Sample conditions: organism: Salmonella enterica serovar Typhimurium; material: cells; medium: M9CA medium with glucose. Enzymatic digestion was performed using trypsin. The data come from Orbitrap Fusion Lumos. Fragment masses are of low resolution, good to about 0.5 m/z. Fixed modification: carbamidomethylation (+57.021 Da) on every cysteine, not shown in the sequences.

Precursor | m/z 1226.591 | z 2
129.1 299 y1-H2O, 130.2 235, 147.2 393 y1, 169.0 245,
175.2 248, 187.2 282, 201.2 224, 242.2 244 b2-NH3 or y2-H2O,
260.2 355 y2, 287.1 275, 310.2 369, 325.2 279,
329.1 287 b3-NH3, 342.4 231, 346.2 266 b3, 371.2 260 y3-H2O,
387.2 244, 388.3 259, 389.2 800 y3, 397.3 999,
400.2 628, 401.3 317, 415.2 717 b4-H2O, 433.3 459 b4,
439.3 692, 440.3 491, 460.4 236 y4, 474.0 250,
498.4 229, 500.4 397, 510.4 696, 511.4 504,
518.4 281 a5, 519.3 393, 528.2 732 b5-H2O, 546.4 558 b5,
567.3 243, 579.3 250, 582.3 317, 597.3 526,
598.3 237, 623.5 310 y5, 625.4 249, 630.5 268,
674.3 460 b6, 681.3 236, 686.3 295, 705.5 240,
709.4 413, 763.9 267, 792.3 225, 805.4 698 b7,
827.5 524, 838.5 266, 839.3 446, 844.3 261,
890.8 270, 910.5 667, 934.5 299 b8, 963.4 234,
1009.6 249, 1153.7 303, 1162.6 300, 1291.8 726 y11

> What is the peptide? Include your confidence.
[Gln->pyro-Glu]-QFSSLQMEVQPLSQENYAELK, 0.99

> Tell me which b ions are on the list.
b3, b4, b5, b6, b7 and b8.

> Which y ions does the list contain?
y1, y2, y3, y4, y5 and y11.

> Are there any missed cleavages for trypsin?
None.